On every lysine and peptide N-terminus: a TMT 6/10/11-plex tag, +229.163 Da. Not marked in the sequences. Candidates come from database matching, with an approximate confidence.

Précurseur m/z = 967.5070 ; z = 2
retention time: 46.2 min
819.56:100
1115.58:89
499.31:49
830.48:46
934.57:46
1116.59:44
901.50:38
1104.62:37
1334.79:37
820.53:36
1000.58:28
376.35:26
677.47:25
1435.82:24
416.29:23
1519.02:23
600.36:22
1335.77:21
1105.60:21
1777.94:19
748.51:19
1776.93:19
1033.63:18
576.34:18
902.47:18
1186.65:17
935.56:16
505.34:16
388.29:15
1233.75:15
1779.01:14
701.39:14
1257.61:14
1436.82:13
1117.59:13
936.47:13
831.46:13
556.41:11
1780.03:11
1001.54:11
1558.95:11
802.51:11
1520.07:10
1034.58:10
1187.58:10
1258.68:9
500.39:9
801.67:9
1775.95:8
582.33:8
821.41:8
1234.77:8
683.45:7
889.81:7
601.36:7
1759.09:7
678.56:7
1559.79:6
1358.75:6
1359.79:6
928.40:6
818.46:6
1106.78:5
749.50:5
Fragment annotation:
y1 +K 376.35
y2 +E 505.34
y3 +A 576.34
y4 +T 677.47
y5 +A 748.51
y6 +A 819.56
y7 +D 934.57
y8 +V 1033.63
y9 +A 1104.62
y10 +E 1233.75
y11 +T 1334.79
y12 +T 1435.82
y13 +T(-h2o) 1519.02
b2 +GE 416.29
b3 +T(-h2o) 499.31
b4 +T 600.36
b5 +T 701.39
b6 +E 830.48
b7 +A 901.50
b8 +V 1000.58
b9 +D 1115.58
b10 +A 1186.65
b11 +A 1257.61
b12 +T 1358.75
b14 +AE 1558.95
b4-H2O 582.33
b5-H2O 683.45
a2 388.29
a6 or y6-NH3 802.51
b3 iso1 500.39
b4 iso1 601.36
y4 iso1 678.56
y5 iso1 749.50
y6 iso1 820.53
b6 iso1 831.46
b7 iso1 902.47
y7 iso1 935.56
b8 iso1 1001.54
y8 iso1 1034.58
y9 iso1 1105.60
b9 iso1 1116.59
b10 iso1 1187.58
y10 iso1 1234.77
b11 iso1 1258.68
y11 iso1 1335.77
b12 iso1 1359.79
y12 iso1 1436.82
y13 iso1 1520.07
b14 iso1 1559.79
Hits:
1. GET(-h2o)TTEAVDAATAEK (prob. 80%)

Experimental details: Sample: Homo sapiens. Experimental condition: extract: KDM4C chromatin immunoprecipitation (RIME). The proteins underwent trypsin digestion. Spectra were recorded on LTQ Orbitrap Velos using CID fragmentation. Low-resolution MS/MS; allow 0.5 m/z on fragment masses.